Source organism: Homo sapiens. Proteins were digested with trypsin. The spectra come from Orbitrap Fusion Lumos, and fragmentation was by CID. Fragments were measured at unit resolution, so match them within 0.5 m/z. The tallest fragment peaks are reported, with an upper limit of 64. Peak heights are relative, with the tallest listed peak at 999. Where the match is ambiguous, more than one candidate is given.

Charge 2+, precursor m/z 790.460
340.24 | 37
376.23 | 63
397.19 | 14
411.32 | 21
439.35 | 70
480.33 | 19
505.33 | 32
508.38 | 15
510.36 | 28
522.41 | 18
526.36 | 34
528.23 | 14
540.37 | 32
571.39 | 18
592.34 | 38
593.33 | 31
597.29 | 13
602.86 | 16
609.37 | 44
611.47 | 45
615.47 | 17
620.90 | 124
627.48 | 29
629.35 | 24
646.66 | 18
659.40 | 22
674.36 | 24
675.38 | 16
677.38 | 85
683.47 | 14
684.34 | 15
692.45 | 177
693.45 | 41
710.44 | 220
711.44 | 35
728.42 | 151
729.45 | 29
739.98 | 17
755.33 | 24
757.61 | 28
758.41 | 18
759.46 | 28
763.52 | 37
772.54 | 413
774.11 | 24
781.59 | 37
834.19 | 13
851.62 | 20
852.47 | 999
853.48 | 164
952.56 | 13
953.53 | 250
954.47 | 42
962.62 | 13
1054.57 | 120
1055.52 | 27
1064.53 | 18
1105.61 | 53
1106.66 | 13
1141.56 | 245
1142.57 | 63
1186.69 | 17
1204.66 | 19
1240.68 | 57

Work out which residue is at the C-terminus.
That is lysine (K).

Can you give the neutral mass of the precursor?
1578.905 Da, obtained as 2 × (m/z − 1.00728).

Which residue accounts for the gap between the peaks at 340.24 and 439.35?
Gap 99.11: valine (V), residue mass 99.07.

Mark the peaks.
| m/z | ion |
|---|---|
| 340.24 | b3 |
| 376.23 | y1 |
| 411.32 | a4 |
| 439.35 | b4 |
| 505.33 | y2 |
| 526.36 | b5 |
| 592.34 | y3 |
| 609.37 | b6-H2O |
| 620.90 | y9++ |
| 627.48 | b6 |
| 677.38 | y10++ |
| 710.44 | b7-H2O |
| 728.42 | b7 |
| 729.45 | b7 isotope |
| 755.33 | y4 |
| 781.59 | prec-H2O++ |
| 852.47 | y5 |
| 853.48 | y5 isotope |
| 953.53 | y6 |
| 954.47 | y6 isotope |
| 1054.57 | y7 |
| 1055.52 | y7 isotope |
| 1141.56 | y8 |
| 1142.57 | y8 isotope |
| 1204.66 | b11 |
| 1240.68 | y9 |

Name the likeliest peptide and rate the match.
LLIVSTTPYSEK(+229.16)
ID confidence: 99%

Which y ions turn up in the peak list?
y1, y2, y3, y4, y5, y6, y7, y8, y9 and y10.

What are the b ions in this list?
b3, b4, b5, b6, b7 and b11.